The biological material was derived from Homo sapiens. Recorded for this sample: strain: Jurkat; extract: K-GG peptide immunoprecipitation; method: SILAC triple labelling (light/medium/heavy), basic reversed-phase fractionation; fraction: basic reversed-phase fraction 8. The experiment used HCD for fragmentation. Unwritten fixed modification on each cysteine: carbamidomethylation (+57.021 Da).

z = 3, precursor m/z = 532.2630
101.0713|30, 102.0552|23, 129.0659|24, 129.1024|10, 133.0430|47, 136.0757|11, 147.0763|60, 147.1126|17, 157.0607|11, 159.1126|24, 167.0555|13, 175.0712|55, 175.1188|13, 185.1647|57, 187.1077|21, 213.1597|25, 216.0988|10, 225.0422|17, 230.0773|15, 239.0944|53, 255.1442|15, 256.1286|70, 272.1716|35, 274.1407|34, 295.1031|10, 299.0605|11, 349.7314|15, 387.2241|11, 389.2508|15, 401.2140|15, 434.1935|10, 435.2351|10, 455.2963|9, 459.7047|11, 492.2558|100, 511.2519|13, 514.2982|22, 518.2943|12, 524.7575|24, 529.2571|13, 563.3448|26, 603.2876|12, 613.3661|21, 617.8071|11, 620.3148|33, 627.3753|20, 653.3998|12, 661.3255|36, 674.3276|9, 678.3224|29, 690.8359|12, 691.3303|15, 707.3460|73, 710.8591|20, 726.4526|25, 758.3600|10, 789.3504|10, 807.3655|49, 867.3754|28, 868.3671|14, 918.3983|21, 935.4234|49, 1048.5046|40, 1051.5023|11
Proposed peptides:
* SSVSSVLQECEKKN (prob. 99%)
Molecular formula: C64H111N19O26S; Calculated mass: 1593.7668 Da; Mass error: +0.2 ppm; Matched intensity: 43%; From protein: Protein mono-ADP-ribosyltransferase PARP14 (PARP14, Q460N5); Precursor neutral mass: 1593.767 Da; Order not fixed by the main ion series: S5-V6, K12-N14
Annotation: y3+ at 389.25, y4+ at 518.29, y5+ at 678.32, y6+ at 807.37, y7+ at 935.42, y8+ at 1048.50, y8++ at 524.76, y10++ at 617.81, y11++ at 661.33, y12++ at 710.86, b2+ at 175.07, b3+ at 274.14, y6-H2O+ at 789.35, y7-NH3+ at 918.40, y7-NH3++ at 459.70, b2-H2O+ at 157.06, b3-H2O+ at 256.13, b6-H2O+ at 529.26, a2+ at 147.08, int. SSVL at 387.22, immonium Q at 101.07, immonium E at 102.06, immonium C(cam) at 133.04